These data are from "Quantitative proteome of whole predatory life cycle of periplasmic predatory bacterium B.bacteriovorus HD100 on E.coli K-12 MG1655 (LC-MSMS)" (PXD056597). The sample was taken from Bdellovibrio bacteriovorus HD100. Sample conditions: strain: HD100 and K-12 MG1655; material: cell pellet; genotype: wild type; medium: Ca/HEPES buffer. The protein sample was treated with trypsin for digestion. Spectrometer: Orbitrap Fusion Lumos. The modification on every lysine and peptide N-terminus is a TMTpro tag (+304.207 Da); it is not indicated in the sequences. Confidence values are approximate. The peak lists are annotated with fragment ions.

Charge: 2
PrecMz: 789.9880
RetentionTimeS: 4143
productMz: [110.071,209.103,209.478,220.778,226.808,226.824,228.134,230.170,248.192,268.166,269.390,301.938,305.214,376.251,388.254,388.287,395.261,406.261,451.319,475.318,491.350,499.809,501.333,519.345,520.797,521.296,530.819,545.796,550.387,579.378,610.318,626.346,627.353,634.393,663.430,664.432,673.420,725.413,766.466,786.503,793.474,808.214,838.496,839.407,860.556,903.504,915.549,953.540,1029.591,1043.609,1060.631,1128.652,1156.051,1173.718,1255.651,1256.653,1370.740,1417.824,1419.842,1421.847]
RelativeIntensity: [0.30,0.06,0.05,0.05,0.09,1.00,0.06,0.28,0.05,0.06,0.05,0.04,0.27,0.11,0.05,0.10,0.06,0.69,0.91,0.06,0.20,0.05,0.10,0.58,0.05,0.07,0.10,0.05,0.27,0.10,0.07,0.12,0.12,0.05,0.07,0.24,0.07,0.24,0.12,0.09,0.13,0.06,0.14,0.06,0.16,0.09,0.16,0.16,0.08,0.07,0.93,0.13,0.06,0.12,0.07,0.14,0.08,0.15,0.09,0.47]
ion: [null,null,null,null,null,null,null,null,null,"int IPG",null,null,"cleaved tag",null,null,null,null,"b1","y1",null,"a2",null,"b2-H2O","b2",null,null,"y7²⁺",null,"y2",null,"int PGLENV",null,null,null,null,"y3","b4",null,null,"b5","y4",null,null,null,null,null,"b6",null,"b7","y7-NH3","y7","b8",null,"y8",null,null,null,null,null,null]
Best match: TIPGLENVK
Probability: 99%
Competing matches: none
Mods: only the fixed ones
Calculated monoisotopic mass: 1577.9638 Da
Share of listed intensity explained: 50%
Bond coverage: 7 of 8
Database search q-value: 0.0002
Taxon: Bdellovibrio bacteriovorus
Residues whose order the peaks leave open: P3-G4
Likely also present: ASYVLNSSELHAPLQK, charge 3, m/z 789.12; its peaks: y2 = 579.378; b3 = 626.346; b4 = 725.413; b5 = 838.496; y5 = 860.556; b9 = 1255.651